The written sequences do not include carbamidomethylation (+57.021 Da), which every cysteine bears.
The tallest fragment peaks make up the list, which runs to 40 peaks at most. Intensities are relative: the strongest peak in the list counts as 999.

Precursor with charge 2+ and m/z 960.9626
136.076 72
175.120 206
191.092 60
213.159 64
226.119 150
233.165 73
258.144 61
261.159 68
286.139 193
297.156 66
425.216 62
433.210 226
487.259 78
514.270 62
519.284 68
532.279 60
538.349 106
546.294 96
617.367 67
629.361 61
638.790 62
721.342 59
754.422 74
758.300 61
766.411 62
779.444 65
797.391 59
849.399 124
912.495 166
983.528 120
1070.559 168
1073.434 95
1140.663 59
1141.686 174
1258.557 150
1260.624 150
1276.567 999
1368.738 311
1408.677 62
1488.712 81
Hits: {"FLGDLVPGGTDGASDTVDGK": "90%"}
PTMs: none
Molecular formula: C82H129N21O32
Calculated mass: 1919.9113 Da
Mass error: -0.3 ppm
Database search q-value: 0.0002
Protein: type I site-specific deoxyribonuclease (SRIMR7_20905, A0ABY3Z3S4)
Taxon: Streptomyces rimosus
Precursor neutral mass: 1919.911 Da
Residues the ladder does not order: F1-L2, G3-D4, P7-D11, G12-A13, S14-D15, T16-K20
Assignments: {"213.159": "int. LV", "233.165": "a_2", "261.159": "b_2", "286.139": "int. LGD", "433.210": "b_4", "519.284": "y_5", "546.294": "b_5", "638.790": "y_14++", "721.342": "y_7", "849.399": "y_9", "1258.557": "y_14-H2O", "1276.567": "y_14", "1488.712": "y_16"}

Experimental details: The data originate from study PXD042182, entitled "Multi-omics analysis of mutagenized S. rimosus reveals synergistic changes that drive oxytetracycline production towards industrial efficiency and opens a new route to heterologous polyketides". Origin (species): Streptomyces rimosus subsp. rimosus. Conditions of this sample: material: cells. The digesting enzyme was trypsin. Instrument used: Q Exactive HF. Multiply charged fragments may be listed at their singly charged m/z, since the data were charge-deconvoluted.